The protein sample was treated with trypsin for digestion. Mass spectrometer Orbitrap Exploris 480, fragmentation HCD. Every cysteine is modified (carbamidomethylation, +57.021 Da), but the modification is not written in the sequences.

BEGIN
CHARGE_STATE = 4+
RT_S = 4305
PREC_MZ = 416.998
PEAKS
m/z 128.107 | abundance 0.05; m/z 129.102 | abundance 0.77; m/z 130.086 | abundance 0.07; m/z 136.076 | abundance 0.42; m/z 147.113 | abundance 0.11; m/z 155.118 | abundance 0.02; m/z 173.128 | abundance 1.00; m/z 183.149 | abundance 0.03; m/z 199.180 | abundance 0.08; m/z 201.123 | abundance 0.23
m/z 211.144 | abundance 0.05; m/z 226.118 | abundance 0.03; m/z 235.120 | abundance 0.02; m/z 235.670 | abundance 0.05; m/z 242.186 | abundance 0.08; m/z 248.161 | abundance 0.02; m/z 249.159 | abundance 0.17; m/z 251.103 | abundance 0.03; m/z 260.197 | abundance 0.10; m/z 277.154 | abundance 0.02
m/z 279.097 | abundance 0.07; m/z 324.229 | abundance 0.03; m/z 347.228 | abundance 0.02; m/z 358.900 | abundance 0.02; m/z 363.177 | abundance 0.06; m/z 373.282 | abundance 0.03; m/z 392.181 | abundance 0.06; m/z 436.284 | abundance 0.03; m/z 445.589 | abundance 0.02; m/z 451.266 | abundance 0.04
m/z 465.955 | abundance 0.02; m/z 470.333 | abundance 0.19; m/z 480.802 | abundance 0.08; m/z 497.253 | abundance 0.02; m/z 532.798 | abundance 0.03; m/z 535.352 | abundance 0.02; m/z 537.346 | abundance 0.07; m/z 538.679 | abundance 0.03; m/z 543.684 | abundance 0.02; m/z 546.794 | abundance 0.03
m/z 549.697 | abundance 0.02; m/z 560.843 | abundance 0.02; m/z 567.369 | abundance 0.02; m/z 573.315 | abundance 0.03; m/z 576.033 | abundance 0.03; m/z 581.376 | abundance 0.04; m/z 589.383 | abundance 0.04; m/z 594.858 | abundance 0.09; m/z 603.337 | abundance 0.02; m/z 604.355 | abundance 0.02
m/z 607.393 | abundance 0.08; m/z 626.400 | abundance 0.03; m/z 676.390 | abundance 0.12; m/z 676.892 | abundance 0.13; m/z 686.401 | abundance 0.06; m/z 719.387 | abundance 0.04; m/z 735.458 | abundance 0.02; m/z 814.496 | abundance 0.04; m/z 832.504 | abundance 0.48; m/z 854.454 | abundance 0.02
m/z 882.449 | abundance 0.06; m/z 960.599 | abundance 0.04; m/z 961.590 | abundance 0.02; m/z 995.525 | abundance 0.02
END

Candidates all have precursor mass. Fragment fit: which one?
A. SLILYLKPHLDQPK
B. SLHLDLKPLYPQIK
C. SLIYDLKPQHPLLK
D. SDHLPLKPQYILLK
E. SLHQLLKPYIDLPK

It is C, SLIYDLKPQHPLLK.

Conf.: 99%
Fragment ions:
147.113  y1
260.197  y2
373.282  y3
470.333  y4
235.670  y4++
607.393  y5
735.458  y6
832.504  y7
960.599  y8
480.802  y8++
537.346  y9++
594.858  y10++
676.390  y11++
451.266  y11+++
201.123  b2
129.102  y1-H2O
130.086  y1-NH3
242.186  y2-H2O
173.128  a2
183.149  int PL-CO
211.144  int PL
226.118  int PQ
235.120  int HP
249.159  int IY-CO
251.103  int YD-CO
277.154  int IY
279.097  int YD
324.229  int PLL
363.177  int PQH
392.181  int IYD
573.315  int PQHPL
686.401  int PQHPLL
136.076  Y immonium
676.892  y11++ 13C